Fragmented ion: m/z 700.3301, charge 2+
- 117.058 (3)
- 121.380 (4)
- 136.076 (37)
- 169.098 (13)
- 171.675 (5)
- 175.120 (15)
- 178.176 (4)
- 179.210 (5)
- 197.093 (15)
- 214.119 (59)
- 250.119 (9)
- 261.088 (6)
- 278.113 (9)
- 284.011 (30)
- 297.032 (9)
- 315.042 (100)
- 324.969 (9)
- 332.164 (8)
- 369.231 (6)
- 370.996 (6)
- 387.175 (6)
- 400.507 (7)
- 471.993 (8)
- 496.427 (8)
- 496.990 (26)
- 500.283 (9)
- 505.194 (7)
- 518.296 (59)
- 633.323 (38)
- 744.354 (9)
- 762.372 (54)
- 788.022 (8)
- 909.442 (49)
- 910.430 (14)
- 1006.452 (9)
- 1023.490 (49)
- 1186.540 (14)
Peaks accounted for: y1 +R 175.120 | y4 +ETI 518.296 | y5 +D 633.323 | y6 +E 762.372 | y7 +F 909.442 | y8 +N 1023.490 | y9 +Y 1186.540 | b2 +VN 214.119 | y4-H2O 500.283 | y6-H2O 744.354 | y8-NH3 1006.452 | b2-NH3 197.093 | NY-CO internal 250.119 | NY internal 278.113 | imm. Y 136.076
Leading candidate: VNYNFEDETIR
Posterior probability: 0.99
Mods: none
Calculated mass: 1398.6416 Da
Mass error: +2.9 ppm
Protein's organism: Homo sapiens
Measured neutral mass: 1398.646 Da
Residues the ladder does not order: V1-N2, E8-I10

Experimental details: The sample is from Homo sapiens. Spectra were acquired by HCD fragmentation.